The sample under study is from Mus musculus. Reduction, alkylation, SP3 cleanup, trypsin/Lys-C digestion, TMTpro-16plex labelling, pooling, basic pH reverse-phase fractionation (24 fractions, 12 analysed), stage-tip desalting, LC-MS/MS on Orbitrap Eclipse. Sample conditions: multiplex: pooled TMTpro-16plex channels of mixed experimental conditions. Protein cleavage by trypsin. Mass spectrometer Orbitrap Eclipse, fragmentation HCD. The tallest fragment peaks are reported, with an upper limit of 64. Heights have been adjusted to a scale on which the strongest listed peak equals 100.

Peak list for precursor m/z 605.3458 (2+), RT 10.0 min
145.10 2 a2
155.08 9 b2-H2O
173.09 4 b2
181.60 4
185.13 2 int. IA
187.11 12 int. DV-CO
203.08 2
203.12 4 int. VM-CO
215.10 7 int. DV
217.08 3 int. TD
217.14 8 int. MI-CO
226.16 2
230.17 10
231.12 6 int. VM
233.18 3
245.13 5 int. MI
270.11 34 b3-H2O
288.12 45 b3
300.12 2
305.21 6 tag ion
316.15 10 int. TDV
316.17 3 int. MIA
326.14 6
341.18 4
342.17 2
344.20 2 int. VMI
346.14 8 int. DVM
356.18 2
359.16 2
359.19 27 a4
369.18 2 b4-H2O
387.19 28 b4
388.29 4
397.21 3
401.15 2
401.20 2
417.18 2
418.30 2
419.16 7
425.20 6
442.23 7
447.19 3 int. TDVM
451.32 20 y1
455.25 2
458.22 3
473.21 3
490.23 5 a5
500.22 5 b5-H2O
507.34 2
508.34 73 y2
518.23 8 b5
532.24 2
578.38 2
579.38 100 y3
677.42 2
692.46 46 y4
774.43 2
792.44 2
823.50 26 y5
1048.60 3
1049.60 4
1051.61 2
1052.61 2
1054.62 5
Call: ATDVMIAGK[TMTpro] [0.99]
Formula: C46[13C]7H93N11[15N]2O16S; Error: +0.9 ppm; Share of listed intensity explained: 82%; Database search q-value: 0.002; Measured neutral mass: 1208.677 Da; Residues the ladder does not order: A1-T2